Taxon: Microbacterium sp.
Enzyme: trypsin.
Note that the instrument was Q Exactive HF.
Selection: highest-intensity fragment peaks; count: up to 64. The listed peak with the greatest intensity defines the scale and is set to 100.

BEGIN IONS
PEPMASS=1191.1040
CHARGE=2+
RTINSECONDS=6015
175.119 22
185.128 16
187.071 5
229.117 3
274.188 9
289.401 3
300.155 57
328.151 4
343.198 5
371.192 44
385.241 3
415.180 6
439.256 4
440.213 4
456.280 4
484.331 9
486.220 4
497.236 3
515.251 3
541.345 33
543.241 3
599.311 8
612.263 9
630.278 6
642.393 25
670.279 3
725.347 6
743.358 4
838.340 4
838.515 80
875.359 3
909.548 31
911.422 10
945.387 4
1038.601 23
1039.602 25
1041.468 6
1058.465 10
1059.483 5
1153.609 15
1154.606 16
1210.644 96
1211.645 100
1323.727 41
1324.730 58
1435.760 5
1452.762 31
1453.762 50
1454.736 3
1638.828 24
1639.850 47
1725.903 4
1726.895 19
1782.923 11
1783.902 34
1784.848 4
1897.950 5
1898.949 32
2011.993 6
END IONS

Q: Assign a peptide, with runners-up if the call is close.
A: ALDALDGSWEIGDEAPVTGPIVR (prob. 99%)

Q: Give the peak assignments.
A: 175.119: y1, 185.128: b2, 187.071: internal DA, 229.117: internal LD, 274.188: y2, 300.155: b3, 343.198: a4, 371.192: b4, 415.180: internal DALD, 484.331: y4, 541.345: y5, 599.311: b6, 642.393: y6, 725.347: b8-H2O, 743.358: b8, 838.515: y8, 909.548: y9, 911.422: b9-H2O, 1038.601: y10, 1039.602: y10 isotope, 1058.465: b10, 1153.609: y11, 1154.606: y11 isotope, 1210.644: y12, 1211.645: y12 isotope, 1323.727: y13, 1324.730: y13 isotope, 1435.760: y14-NH3, 1452.762: y14, 1453.762: y14 isotope, 1638.828: y15, 1725.903: y16, 1782.923: y17, 1897.950: y18